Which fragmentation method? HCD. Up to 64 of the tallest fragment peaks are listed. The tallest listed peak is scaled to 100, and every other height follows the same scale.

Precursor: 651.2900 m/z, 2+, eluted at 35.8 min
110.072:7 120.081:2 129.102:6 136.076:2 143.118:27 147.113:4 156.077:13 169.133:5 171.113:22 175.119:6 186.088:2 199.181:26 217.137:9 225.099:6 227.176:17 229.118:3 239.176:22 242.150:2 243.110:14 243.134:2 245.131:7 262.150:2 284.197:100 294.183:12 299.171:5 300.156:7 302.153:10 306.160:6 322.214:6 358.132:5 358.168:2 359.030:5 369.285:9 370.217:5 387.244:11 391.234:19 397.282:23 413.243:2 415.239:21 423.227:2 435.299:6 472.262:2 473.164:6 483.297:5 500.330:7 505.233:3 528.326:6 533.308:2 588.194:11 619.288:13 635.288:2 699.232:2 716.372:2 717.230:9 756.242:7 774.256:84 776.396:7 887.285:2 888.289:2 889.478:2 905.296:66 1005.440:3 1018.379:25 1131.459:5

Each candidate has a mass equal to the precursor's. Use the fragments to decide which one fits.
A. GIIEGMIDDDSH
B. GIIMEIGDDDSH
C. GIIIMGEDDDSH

C, GIIIMGEDDDSH. The matched b and y ions number 10 for A, 10 for B and 14 for C.

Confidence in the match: 99%
Assignments: 284.20 (b3) | 774.26 (y7) | 905.30 (y8) | 143.12 (a2) | 199.18 (internal II-CO) | 1018.38 (y9) | 397.28 (b4) | 171.11 (b2) | 415.24 (internal IIMG) | 227.18 (internal II) | 243.11 (y2) | 156.08 (y1) | 588.19 (y5) | 302.15 (internal IMG) | 717.23 (y6) | 369.29 (a4) | 217.14 (internal IM-CO) | 756.24 (y7-H2O) | 500.33 (a5) | 110.07 (immonium H) | 245.13 (internal IM) | 225.10 (y2-H2O) | 473.16 (y4) | 528.33 (b5) | 1131.46 (y10) | 358.13 (y3) | 888.29 (y8-H2O M+1) | 887.29 (y8-H2O)